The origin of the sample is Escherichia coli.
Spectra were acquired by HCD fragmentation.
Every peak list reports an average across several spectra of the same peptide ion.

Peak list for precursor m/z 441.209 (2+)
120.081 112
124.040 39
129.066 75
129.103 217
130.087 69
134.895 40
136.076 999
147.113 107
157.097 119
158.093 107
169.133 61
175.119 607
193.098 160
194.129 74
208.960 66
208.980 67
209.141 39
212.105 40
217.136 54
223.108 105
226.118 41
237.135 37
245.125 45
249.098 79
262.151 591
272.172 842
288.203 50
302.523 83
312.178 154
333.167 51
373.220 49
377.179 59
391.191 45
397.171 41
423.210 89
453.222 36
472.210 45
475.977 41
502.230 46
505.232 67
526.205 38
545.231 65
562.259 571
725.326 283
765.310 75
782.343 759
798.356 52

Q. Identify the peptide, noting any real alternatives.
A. VGYGQDSR
Posterior probability: 0.99

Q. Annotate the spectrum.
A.
129.103: a2
136.076: Imm-Y
157.097: b2
158.093: y1-NH3
175.119: y1
245.125: y2-NH3
262.151: y2
377.179: b4
545.231: y5-NH3
562.259: y5
725.326: y6
765.310: y7-NH3
782.343: y7

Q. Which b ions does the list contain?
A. b2 and b4.

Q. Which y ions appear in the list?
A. y1, y2, y5, y6 and y7.

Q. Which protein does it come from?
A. Beta-galactosidase (lacZ, P00722), residues 160 to 167.

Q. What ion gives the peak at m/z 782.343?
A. The peak at m/z 782.343 belongs to y7, i.e. the last 7 residues (GYGQDSR), charge 1+.